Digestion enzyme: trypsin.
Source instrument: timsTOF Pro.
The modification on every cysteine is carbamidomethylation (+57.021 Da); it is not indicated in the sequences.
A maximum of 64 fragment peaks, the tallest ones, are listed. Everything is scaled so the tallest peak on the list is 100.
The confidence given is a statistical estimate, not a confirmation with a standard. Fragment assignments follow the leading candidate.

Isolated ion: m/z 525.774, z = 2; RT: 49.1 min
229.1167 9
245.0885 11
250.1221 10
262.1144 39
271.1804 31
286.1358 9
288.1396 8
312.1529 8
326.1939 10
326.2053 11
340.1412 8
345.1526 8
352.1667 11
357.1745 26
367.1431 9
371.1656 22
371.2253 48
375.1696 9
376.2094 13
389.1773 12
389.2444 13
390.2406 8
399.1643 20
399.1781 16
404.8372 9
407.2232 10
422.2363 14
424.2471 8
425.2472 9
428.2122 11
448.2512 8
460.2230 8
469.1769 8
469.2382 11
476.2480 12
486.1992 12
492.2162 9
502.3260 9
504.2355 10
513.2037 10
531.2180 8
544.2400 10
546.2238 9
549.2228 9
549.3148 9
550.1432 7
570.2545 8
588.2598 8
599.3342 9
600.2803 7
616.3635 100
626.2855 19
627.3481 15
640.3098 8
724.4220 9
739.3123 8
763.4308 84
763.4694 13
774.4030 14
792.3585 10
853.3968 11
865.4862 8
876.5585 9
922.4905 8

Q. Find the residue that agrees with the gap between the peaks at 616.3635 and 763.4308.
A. Gap 147.0673: phenylalanine (F), residue mass 147.0684.

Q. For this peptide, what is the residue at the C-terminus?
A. K, that is, lysine.

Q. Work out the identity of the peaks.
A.
  616.3635 y5
  763.4308 y6
  371.2253 y3-H2O
  357.1745 NIE internal
  389.2444 y3
  476.2480 TFNI internal
  502.3260 y4
  549.2228 b5
  599.3342 y5-NH3
  531.2180 b5-H2O

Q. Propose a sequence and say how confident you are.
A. EGTFNIEIK
Probability correct: 99%